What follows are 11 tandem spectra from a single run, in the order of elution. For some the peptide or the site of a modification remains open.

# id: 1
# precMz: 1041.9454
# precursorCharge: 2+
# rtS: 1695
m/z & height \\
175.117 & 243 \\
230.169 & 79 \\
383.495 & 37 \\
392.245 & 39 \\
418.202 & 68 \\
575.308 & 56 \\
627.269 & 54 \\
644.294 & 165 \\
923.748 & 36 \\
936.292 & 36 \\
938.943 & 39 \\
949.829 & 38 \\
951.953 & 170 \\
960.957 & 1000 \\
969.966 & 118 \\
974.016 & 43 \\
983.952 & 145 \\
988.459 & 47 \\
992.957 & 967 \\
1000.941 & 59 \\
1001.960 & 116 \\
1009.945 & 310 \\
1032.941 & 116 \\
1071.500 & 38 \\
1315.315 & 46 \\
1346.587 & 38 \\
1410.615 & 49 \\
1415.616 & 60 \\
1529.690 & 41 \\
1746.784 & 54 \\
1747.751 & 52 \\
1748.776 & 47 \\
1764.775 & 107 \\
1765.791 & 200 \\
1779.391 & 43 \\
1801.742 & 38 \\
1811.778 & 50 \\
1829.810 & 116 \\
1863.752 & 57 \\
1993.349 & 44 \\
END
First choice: [+304.2071]-SNS[+79.9663]TSSM[+15.9949]SSGLPEQDR
Est. probability: 80%
Peak assignments: y1 at 175.117; y3 at 418.202; y5 at 644.294; y9 at 988.459; y13 at 1410.615; b1 at 392.245; y5-NH3 at 627.269; y10-CH4SO at 1071.500; b3-H3PO4 at 575.308; precursor-H3PO4(2+) at 992.957; precursor-CH4SO(2+) at 1009.945; precursor-H2O(2+) at 1032.941

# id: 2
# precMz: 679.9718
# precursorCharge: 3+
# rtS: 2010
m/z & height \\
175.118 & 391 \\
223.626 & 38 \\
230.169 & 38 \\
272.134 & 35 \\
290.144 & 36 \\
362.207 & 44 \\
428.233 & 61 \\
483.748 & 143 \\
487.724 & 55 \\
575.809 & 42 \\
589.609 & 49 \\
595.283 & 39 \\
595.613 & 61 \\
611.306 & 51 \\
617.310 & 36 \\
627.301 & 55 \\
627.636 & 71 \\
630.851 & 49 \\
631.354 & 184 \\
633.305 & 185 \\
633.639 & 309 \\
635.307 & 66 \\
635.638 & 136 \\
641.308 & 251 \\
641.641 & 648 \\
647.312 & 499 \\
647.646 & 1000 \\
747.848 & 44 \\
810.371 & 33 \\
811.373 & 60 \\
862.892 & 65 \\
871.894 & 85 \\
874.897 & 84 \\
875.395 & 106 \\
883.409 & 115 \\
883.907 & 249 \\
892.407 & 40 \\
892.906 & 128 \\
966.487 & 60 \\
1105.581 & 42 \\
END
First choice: [+304.2071]-FRDQDLAS[+79.9663]C[+57.0215]DRDR
Est. probability: 99%
Peak assignments: y1 at 175.118; y2 at 290.144; y3(2+) at 223.626; b3(2+) at 362.207; b5 at 966.487; b5(2+) at 483.748; b7(2+) at 575.809; y2-H2O at 272.134; y3-H2O at 428.233; y8-H3PO4(2+) at 487.724; b10-H3PO4(2+) at 747.848; b12-H3PO4(2+) at 883.409; precursor-H3PO4(3+) at 647.312; precursor-H3PO4(3+) isotope at 647.646

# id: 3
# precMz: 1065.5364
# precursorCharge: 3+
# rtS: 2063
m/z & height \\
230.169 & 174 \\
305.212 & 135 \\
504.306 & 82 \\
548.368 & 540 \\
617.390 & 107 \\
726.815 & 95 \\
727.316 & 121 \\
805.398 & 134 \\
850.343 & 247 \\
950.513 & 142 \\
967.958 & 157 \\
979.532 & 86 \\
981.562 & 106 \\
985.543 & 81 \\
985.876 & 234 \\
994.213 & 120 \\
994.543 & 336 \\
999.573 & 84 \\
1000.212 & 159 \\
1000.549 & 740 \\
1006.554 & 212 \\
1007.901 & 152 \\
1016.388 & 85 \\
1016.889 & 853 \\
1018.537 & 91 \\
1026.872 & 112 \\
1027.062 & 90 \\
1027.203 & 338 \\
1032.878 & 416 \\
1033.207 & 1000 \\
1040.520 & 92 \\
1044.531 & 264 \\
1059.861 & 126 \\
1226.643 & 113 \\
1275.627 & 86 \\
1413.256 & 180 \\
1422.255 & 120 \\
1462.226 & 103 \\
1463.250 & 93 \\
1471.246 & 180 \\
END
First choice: [+304.2071]-AQGGQTQS[+79.9663]PTK[+304.2071]SHTPSPTS[+79.9663]PK[+304.2071]
Est. probability: 55%
Not ruled out: [+304.2071]-AQGGQT[+79.9663]QSPTK[+304.2071]SHTPSPTS[+79.9663]PK[+304.2071] [15%]; [+304.2071]-AQGGQTQSPTK[+304.2071]SHT[+79.9663]PSPTS[+79.9663]PK[+304.2071] [10%]
Same sequence; the site is what is uncertain.
Peak assignments (best match): y2 at 548.368; y13(2+) at 1027.062; b2 at 504.306; y3-H3PO4 at 617.390; y7-H3PO4 at 999.573; y13-NH3(2+) at 1018.537; b8-H3PO4 at 1044.531; b14-H3PO4(2+) at 1000.549; b14-H2O(2+) at 1040.520; precursor-H3PO4(3+) at 1032.878; precursor-NH3(3+) at 1059.861; tag ion at 305.212; precursor-H3PO4(3+) isotope at 1033.207

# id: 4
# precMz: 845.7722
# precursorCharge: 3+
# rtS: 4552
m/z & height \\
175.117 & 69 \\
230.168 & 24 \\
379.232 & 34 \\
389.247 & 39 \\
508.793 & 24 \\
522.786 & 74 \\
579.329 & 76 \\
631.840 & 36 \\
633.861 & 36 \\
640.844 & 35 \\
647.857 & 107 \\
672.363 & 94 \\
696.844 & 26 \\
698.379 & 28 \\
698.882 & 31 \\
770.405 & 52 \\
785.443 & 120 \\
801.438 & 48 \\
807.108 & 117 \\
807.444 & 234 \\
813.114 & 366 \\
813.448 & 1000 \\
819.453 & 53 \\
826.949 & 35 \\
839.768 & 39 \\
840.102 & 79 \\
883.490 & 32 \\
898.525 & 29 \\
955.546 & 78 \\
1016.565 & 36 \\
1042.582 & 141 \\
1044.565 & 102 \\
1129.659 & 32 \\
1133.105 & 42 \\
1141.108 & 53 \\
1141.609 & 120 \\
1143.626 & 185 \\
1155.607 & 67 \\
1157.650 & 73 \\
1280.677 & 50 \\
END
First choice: [+304.2071]-RQVS[+79.9663]ASELHTSGILGPETLR
Est. probability: 95%
Not ruled out: [+304.2071]-RQVSAS[+79.9663]ELHTSGILGPETLR [5%]
Same sequence; the site is what is uncertain.
Peak assignments (best match): y1 at 175.117; y3 at 389.247; y6 at 672.363; y7 at 785.443; y8 at 898.525; y9 at 955.546; y10 at 1042.582; y11 at 1143.626; y12 at 1280.677; y12(2+) at 640.844; b9(2+) at 696.844; y12-H2O(2+) at 631.840; b4-H3PO4(2+) at 379.232; b7-H3PO4 at 1044.565; b7-H3PO4(2+) at 522.786; b8-H3PO4 at 1157.650; b8-H3PO4(2+) at 579.329; b9-H3PO4(2+) at 647.857; b10-H3PO4(2+) at 698.379; b12-H3PO4(2+) at 770.405; b13-H3PO4(2+) at 826.949; b14-H3PO4(2+) at 883.490; precursor-H3PO4(3+) at 813.114; precursor-H2O(3+) at 839.768; precursor-NH3(3+) at 840.102; b10-H3PO4(2+) isotope at 698.882; precursor-H3PO4(3+) isotope at 813.448

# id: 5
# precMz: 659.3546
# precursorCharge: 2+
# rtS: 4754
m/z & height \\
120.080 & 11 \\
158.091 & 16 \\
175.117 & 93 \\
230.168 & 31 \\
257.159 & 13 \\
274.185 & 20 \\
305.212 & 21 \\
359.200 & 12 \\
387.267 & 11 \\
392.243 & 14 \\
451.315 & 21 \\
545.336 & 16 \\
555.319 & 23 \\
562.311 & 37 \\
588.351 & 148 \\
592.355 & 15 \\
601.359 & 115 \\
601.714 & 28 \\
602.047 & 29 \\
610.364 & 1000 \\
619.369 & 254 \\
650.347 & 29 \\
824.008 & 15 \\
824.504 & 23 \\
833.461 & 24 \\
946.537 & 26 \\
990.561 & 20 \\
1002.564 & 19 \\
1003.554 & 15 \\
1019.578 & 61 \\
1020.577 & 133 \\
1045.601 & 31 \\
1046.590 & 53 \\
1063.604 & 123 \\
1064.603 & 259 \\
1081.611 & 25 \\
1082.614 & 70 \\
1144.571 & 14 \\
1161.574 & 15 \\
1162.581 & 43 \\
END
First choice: [+304.2071]-STS[+79.9663]LSALVR
Est. probability: 65%
Not ruled out: [+304.2071]-ST[+79.9663]SLSALVR [30%]
Same sequence; the site is what is uncertain.
Peak assignments (best match): y1 at 175.117; y2 at 274.185; y3 at 387.267; y5 at 545.336; b1 at 392.243; y1-NH3 at 158.091; y2-NH3 at 257.159; b3-H3PO4 at 562.311; b6-H3PO4 at 833.461; b7-H3PO4 at 946.537; precursor-H3PO4(2+) at 610.364; precursor-H2O(2+) at 650.347; tag ion at 305.212

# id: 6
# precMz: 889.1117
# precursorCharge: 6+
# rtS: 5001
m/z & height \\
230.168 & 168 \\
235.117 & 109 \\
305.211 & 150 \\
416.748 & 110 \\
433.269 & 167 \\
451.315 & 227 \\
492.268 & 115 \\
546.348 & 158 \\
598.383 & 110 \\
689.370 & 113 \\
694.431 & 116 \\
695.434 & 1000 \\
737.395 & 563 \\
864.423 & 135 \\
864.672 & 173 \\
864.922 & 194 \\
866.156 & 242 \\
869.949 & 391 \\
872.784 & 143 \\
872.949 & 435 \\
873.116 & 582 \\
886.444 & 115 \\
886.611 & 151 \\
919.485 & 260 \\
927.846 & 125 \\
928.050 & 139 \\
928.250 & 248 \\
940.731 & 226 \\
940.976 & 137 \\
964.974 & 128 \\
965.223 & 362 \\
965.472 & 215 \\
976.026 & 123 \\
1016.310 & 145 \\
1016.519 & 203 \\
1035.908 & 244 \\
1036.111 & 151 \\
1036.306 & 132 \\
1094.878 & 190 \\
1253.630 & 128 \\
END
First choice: [+304.2071]-QIAQSK[+304.2071]EDDDVIVNK[+304.2071]PHVS[+79.9663]DEEEEEPPFYHHPFK[+304.2071]
Est. probability: 75%
Not ruled out: [+304.2071]-QIAQSK[+304.2071]EDDDVIVNK[+304.2071]PHVSDEEEEEPPFY[+79.9663]HHPFK[+304.2071] [15%]
Same sequence; the site is what is uncertain.
Peak assignments (best match): y1 at 451.315; y2 at 598.383; y3 at 695.434; y4(2+) at 416.748; y9(2+) at 737.395; b1 at 433.269; b2 at 546.348; b10(2+) at 869.949; b11(2+) at 919.485; b12(2+) at 976.026; b15(3+) at 866.156; precursor-H3PO4(6+) at 872.784; tag ion at 305.211; precursor-H3PO4(6+) isotope at 872.949; precursor-H3PO4(6+) 2nd isotope at 873.116

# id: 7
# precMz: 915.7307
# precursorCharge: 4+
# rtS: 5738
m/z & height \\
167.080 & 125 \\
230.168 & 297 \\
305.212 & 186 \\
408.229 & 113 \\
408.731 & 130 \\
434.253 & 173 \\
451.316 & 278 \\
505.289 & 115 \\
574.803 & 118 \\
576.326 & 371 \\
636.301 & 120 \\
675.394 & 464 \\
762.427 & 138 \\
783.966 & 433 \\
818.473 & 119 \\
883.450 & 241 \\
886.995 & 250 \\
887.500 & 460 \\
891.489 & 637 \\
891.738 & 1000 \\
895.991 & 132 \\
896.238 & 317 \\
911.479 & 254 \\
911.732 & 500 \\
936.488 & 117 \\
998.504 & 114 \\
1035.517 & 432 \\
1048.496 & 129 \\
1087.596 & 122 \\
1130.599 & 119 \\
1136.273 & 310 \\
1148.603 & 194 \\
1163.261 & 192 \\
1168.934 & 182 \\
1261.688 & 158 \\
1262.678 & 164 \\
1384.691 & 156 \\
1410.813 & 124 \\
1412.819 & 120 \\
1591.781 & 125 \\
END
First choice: [+304.2071]-EAAVSASDILQESAIHS[+79.9663]PGTVEK[+304.2071]EAK[+304.2071]
Est. probability: 90%
Peak assignments: y1 at 451.316; y9(2+) at 783.966; b1 at 434.253; b2 at 505.289; b3 at 576.326; b4 at 675.394; b5 at 762.427; b8 at 1035.517; b9 at 1148.603; b10 at 1261.688; y10-H3PO4(2+) at 818.473; b9-H2O at 1130.599; b17-H3PO4(2+) at 998.504; precursor-NH3(4+) at 911.479; tag ion at 305.212; precursor-NH3(4+) isotope at 911.732

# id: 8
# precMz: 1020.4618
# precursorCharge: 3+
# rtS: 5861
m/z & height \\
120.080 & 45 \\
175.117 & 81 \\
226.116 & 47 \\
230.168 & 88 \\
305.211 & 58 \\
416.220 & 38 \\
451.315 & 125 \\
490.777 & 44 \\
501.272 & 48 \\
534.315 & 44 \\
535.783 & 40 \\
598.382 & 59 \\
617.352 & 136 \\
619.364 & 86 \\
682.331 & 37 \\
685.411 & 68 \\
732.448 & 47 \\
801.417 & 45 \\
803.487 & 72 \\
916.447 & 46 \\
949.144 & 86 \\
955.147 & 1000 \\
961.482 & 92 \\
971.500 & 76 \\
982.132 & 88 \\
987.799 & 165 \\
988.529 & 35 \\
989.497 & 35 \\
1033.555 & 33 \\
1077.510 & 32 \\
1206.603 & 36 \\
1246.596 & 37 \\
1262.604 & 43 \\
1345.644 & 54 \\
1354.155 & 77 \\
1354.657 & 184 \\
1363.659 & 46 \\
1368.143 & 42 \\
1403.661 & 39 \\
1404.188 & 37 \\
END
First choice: [+304.2071]-NSLLAGGDDDTMS[+79.9663]VISGISSRGS[+79.9663]TVR
Est. probability: 15%
Not ruled out: [+304.2071]-NSLLAGGDDDTMSVIS[+79.9663]GISSRGS[+79.9663]TVR [15%]; [+304.2071]-NSLLAGGDDDTMSVIS[+79.9663]GISS[+79.9663]RGSTVR [10%]; [+304.2071]-NSLLAGGDDDTMSVIS[+79.9663]GIS[+79.9663]SRGSTVR [10%]
Same sequence; the site is what is uncertain.
Peak assignments (best match): y1 at 175.117; b3 at 619.364; b4 at 732.448; b5 at 803.487; b10 at 1262.604; b11 at 1363.659; y5-H3PO4 at 501.272; y8-H3PO4(2+) at 416.220; b11-H2O at 1345.644; precursor-H3PO4(3+) at 987.799; tag ion at 305.211

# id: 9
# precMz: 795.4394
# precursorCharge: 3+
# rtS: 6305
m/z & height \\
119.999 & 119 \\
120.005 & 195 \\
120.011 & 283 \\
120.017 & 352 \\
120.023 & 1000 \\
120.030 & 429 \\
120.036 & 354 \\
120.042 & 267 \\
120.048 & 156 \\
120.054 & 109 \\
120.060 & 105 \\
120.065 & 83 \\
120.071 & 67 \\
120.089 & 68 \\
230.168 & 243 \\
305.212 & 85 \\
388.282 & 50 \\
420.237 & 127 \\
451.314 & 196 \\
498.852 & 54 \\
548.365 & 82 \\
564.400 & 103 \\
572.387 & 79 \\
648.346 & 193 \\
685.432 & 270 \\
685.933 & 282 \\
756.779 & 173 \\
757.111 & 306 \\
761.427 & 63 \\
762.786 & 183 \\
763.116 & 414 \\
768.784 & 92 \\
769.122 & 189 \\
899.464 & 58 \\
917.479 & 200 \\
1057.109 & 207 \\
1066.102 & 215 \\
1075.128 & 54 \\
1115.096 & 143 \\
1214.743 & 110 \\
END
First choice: [+304.2071]-DIDISS[+79.9663]PEFK[+304.2071]IK[+304.2071]
Est. probability: 70%
Not ruled out: [+304.2071]-DIDIS[+79.9663]SPEFK[+304.2071]IK[+304.2071] [25%]
Same sequence; the site is what is uncertain.
Peak assignments (best match): y1 at 451.314; y2 at 564.400; y3(2+) at 498.852; y4(2+) at 572.387; y6(2+) at 685.432; b1 at 420.237; b3 at 648.346; b4 at 761.427; b6-H3PO4 at 917.479; precursor-H3PO4(3+) at 762.786; tag ion at 305.212; y6(2+) isotope at 685.933; precursor-H3PO4(3+) isotope at 763.116

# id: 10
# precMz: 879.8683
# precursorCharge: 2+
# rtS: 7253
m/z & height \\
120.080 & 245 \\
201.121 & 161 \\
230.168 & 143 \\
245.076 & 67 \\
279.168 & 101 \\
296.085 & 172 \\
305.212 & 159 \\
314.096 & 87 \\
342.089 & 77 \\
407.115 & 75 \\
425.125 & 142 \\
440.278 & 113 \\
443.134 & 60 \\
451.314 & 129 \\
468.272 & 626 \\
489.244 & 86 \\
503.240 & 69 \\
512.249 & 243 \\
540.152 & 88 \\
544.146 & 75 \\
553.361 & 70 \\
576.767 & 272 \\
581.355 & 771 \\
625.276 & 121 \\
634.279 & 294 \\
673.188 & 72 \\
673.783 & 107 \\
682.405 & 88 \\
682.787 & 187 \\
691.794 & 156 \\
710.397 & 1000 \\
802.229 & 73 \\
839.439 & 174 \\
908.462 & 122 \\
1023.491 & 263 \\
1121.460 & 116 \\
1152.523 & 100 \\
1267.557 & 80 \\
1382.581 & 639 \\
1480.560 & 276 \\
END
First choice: [+304.2071]-YLEES[+79.9663]DEDDLF
Est. probability: 99%
Peak assignments: y2 at 279.168; b1 at 468.272; b2 at 581.355; b3 at 710.397; b4 at 839.439; b6 at 1121.460; b9 at 1480.560; b5-H3PO4 at 908.462; b6-H3PO4 at 1023.491; b7-H3PO4 at 1152.523; b8-H3PO4 at 1267.557; b9-H3PO4 at 1382.581; a1 at 440.278; a2 at 553.361; a3 at 682.405; internal DE at 245.076; imm F at 120.080; tag ion at 305.212

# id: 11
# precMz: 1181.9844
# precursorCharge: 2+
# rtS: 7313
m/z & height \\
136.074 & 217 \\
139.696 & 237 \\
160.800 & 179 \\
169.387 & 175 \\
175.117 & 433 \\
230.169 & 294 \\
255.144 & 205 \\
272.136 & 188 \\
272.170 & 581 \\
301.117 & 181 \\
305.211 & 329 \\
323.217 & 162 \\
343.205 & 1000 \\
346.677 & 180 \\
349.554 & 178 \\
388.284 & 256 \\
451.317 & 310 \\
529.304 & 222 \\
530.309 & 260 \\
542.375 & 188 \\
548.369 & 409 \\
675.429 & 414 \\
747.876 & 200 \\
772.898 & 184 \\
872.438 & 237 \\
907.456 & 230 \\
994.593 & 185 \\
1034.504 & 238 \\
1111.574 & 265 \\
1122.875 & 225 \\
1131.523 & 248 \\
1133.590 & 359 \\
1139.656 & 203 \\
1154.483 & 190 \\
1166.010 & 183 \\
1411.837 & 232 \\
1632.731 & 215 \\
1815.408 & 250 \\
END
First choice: [+42.0106]-MLTDSGGGGTS[+79.9663]FEEDLDSVAPR
Est. probability: 25%
Not ruled out: [+42.0106]-MLTDS[+79.9663]GGGGTSFEEDLDSVAPR [15%]; [+42.0106]-MLT[+79.9663]DSGGGGTSFEEDLDSVAPR [10%]; [+42.0106]-MLTDSGGGGT[+79.9663]SFEEDLDSVAPR [5%]
Same sequence; the site is what is uncertain.
Peak assignments (best match): y1 at 175.117; y2 at 272.170; y3 at 343.205; y5 at 529.304; y8 at 872.438; y2-NH3 at 255.144

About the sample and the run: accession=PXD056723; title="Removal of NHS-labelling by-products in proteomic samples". The study covers Homo sapiens and Bos taurus. Experimental condition: strain: Expi293; material: cell line tryptic peptides; treatment: pooled quench conditions; extract: phosphopeptide enriched (Zr IMAC); pooled channels: Tris, hydroxylamine, methylamine quench. Digestion: trypsin. MS/MS on Orbitrap Ascend, fragmentation by HCD.